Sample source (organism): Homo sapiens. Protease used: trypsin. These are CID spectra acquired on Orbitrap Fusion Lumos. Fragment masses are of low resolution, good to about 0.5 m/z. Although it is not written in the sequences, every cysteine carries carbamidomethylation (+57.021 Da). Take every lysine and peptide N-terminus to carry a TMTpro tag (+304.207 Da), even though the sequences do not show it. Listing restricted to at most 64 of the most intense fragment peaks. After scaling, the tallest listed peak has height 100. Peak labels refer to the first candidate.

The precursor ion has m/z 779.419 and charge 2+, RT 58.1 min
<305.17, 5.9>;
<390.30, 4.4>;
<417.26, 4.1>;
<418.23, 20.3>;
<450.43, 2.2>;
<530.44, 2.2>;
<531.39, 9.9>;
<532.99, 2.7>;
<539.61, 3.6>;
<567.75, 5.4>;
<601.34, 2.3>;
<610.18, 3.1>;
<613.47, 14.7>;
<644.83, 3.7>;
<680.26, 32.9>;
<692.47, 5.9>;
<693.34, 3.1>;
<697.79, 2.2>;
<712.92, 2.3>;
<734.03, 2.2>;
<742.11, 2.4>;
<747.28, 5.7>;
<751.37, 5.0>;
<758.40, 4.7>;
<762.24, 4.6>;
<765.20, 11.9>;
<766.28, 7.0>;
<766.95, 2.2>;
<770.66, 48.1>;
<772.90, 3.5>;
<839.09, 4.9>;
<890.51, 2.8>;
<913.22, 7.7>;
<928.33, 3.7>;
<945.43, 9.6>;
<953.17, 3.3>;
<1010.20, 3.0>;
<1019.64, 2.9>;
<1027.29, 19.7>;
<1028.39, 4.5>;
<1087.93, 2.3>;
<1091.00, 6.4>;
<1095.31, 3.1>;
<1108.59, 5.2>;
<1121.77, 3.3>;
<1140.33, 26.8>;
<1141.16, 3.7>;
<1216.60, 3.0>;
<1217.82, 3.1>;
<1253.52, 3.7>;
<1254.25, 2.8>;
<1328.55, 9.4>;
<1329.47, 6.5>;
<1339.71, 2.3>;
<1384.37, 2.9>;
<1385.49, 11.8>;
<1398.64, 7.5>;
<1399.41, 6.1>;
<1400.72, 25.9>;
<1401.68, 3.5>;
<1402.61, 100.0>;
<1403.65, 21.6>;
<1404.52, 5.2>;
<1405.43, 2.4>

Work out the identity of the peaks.
613.47: y(4) | 913.22: y(7) +GNE | 1027.29: y(8) +N | 1140.33: y(9) +I | 418.23: b(1) +L | 531.39: b(2) +I | 945.43: b(6) | 1108.59: b(7) +Y | 305.17: y(2)-NH3 | 928.33: b(6)-NH3 | 390.30: a(1) | 770.66: p-H2O++ | 1028.39: y(8) 13C | 1141.16: y(9) 13C

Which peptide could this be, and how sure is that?
LINGNEYQFR
How sure: near certain
Also possible: n/a

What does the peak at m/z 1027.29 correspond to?
That's y(8) at m/z 1027.29, in other words the last 8 residues (NGNEYQFR), charge 1+.